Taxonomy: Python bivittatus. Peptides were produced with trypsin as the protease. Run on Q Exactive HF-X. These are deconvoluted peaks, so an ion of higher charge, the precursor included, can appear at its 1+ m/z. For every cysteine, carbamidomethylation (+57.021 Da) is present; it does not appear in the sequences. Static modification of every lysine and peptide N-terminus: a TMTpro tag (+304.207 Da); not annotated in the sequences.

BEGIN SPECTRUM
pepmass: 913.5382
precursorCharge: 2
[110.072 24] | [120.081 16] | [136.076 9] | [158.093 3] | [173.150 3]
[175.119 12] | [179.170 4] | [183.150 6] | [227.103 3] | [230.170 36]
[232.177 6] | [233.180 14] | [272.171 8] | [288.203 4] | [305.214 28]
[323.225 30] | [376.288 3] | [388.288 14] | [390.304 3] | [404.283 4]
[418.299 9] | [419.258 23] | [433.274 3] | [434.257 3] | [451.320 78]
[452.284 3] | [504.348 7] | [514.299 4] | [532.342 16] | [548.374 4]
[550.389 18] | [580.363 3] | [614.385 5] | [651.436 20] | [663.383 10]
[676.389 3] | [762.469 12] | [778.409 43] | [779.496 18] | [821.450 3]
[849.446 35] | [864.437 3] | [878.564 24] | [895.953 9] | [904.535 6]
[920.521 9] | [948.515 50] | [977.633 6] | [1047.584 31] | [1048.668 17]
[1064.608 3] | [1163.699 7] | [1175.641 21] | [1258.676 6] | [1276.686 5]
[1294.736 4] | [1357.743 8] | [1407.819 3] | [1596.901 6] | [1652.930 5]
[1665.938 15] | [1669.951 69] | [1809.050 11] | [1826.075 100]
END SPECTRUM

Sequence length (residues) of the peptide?
The peptide has 11 residues.

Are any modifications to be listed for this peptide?
Affirmative: deamidation on N4.

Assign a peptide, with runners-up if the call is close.
NLMN[Deamidated]AVVQTVK
Estimated probability: 99%

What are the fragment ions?
1826.075 precursor, 451.320 y1, 948.515 b6, 778.409 b4, 849.446 b5, 1047.584 b7, 305.214 cleaved tag, 878.564 y5, 419.258 b1, 1175.641 b8, 651.436 y3, 779.496 y4, 550.389 y2, 1048.668 y7, 532.342 b2, 762.469 y4-NH3, 663.383 b3, 920.521 a6, 1357.743 b10-H2O, 504.348 a2, 1163.699 y8, 904.535 precursor-H2O²⁺, 977.633 y6, 1258.676 b9-H2O, 1276.686 b9, 1294.736 y9, 821.450 a5, 1407.819 y10

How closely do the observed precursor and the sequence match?
Using the theoretical m/z of 913.5387, one obtains an error of -0.5 ppm.

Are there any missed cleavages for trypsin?
No, none.

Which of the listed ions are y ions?
y1, y2, y3, y4, y5, y6, y7, y8, y9 and y10.

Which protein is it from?
Catenin alpha-1 (CTNNA1, A0A9F2QY62), residues 823 to 833 (other genes whose proteins hold it: 1).